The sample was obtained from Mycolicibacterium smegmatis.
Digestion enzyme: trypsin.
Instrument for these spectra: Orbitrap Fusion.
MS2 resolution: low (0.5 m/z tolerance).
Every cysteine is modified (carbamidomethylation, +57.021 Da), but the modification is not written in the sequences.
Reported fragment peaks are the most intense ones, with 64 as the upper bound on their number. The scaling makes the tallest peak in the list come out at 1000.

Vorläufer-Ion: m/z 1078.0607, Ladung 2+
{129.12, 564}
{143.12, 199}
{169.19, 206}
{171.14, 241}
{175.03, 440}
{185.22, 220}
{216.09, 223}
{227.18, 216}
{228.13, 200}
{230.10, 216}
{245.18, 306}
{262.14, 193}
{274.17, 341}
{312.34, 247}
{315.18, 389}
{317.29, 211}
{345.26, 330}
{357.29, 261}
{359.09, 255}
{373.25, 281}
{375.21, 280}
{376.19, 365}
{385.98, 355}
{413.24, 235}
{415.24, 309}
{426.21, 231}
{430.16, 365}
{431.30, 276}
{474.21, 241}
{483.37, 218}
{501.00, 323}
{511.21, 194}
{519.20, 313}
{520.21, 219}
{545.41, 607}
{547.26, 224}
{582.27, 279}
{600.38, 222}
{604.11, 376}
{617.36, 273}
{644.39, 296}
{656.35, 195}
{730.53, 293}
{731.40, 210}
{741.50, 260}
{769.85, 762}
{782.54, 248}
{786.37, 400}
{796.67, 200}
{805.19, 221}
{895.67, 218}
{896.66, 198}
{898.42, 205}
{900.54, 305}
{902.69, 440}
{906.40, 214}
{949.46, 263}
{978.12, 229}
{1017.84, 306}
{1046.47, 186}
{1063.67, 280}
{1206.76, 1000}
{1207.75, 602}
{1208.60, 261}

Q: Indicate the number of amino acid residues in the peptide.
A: The peptide is 21 residues long.

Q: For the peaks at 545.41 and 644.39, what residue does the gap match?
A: Peak-to-peak difference 98.98; matches valine (V), residue mass 99.07.

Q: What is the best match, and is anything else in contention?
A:
#1 VDSSSAAPSFPTLNHVAVTVR [0.99]

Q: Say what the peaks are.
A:
| m/z | ion |
|---|---|
| 175.03 | y1 |
| 375.21 | y3 |
| 474.21 | y4 |
| 545.41 | y5 |
| 644.39 | y6 |
| 895.67 | y8 |
| 1206.76 | y11 |
| 604.11 | y11++ |
| 769.85 | y14++ |
| 805.19 | y15++ |
| 547.26 | b6 |
| 949.46 | b10 |
| 1046.47 | b11 |
| 357.29 | y3-H2O |
| 600.38 | b7-H2O |
| 519.20 | a6 |
| 274.17 | y2 or a3 |
| 1207.75 | y11 isotope |

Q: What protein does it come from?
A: Glyoxalase/bleomycin resistance protein/dioxygenase (MSMEG_4313, A0R0A1), residues 2 to 22.

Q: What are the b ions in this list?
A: b6, b10 and b11.